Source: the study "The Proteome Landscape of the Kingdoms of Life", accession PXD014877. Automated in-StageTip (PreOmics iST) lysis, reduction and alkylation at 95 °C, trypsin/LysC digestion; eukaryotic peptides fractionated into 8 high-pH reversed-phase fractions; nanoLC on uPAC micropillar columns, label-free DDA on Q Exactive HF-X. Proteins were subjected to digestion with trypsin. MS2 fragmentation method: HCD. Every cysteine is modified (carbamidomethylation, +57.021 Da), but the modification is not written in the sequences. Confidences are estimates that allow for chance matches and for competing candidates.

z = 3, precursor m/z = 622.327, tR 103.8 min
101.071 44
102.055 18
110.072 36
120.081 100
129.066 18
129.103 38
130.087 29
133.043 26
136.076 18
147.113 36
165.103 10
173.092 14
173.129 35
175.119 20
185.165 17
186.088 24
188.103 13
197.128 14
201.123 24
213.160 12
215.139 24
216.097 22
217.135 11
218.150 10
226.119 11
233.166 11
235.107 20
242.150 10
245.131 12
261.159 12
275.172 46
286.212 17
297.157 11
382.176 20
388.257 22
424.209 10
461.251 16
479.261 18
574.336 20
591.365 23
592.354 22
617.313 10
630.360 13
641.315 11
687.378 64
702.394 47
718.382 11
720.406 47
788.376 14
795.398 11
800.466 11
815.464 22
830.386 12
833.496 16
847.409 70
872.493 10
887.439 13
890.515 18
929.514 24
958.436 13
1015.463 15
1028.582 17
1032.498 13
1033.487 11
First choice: EIVHLQIGQCGNQIGAK
Estimated confidence: favoured
Alternatives: EIVHIQIGQCGNQIGAK (outside chance)
Measured neutral mass: 1863.959 Da
Peak annotations, taking the likeliest candidate: 147.11 -> y_1 | 218.15 -> y_2 | 275.17 -> y_3 | 388.26 -> y_4 | 630.36 -> y_6 | 687.38 -> y_7 | 847.41 -> y_8 | 424.21 -> y_8^2 | 1032.50 -> y_10 | 479.26 -> b_4 | 592.35 -> b_5 | 720.41 -> b_6 | 833.50 -> b_7 | 890.52 -> b_8 | 129.10 -> y_1-H2O | 130.09 -> y_1-NH3 | 201.12 -> y_2-NH3 | 830.39 -> y_8-NH3 | 958.44 -> y_9-NH3 | 1015.46 -> y_10-NH3 | 461.25 -> b_4-H2O | 574.34 -> b_5-H2O | 702.39 -> b_6-H2O | 872.49 -> b_8-H2O | 102.06 -> a_1 | 215.14 -> a_2 | 129.07 -> internal GA | 185.17 -> internal IV-CO | 186.09 -> internal GQ | 213.16 -> internal IV | 242.15 -> internal LQ | 101.07 -> imm Q | 110.07 -> imm H | 133.04 -> imm C(cam)